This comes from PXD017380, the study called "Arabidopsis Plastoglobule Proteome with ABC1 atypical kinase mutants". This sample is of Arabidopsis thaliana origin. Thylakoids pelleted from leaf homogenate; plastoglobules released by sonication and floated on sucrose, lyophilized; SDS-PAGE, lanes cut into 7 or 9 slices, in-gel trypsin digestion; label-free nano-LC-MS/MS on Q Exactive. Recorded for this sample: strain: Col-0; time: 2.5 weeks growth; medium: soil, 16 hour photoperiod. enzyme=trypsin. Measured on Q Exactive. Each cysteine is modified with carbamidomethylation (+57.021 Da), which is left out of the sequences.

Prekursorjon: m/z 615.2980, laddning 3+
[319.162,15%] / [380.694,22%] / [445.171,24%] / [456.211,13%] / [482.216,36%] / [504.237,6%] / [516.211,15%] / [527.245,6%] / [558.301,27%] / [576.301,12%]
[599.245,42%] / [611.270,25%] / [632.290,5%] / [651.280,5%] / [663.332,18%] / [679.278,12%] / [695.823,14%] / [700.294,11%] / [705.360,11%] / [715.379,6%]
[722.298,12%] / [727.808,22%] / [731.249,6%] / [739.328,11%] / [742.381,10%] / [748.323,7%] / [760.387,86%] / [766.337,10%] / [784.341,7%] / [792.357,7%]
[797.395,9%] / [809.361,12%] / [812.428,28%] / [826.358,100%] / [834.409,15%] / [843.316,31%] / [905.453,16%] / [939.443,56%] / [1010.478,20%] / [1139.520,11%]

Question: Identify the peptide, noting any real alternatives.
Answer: LIYPAM(ox)EALSQEYGDK - 0.99

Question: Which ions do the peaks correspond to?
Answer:
319.162 y3
516.211 internal PAM(ox)EA
611.270 y5
705.360 b6
722.298 y6-NH3
739.328 y6
809.361 y14++
826.358 y7
834.409 b7
905.453 b8
939.443 y8
1010.478 y9
1139.520 y10

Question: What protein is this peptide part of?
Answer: Thioredoxin X, chloroplastic (ATHX, Q8LD49), residues 104 to 119; it is shared, with other genes numbering 2.

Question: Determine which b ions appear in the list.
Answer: b6, b7 and b8.